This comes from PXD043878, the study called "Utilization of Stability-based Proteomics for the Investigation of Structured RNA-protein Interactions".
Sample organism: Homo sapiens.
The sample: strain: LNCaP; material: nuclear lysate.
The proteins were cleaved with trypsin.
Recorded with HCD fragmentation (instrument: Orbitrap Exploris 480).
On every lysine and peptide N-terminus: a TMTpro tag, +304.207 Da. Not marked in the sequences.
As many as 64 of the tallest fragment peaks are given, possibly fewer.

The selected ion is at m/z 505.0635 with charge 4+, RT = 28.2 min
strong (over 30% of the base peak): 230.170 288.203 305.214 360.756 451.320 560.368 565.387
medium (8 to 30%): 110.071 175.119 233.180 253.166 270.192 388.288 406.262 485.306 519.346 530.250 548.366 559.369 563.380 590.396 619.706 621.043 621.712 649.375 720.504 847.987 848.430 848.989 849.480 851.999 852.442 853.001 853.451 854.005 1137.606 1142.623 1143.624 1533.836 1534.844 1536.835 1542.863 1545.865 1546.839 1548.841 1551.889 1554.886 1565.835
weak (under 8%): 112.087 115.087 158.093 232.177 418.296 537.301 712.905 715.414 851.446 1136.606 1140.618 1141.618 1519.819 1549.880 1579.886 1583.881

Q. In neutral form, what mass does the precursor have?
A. It is 2016.225 Da, since (m/z − 1.00728) × 4 gives that value.

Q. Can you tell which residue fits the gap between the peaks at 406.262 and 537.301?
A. Observed difference: 131.039. Matching residue: methionine (M). Residue mass: 131.040.

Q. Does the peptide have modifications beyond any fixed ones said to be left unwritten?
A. None.

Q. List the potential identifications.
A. TMKVNDLRK
Conf.: 99%

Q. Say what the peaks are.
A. imm(R-17) 112.087, cleaved tag 305.214, y3(2+) 360.756, b1 406.262, y1 451.320, b3(2+) 485.306, b2 537.301, y2-17 590.396, b6(2+) 649.375, y3 720.504

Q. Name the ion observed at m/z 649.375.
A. Identity of m/z 649.375: b6(2+) - the first 6 residues (TMKVND), charge 2+.

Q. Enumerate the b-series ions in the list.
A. b1, b2, b3 and b6.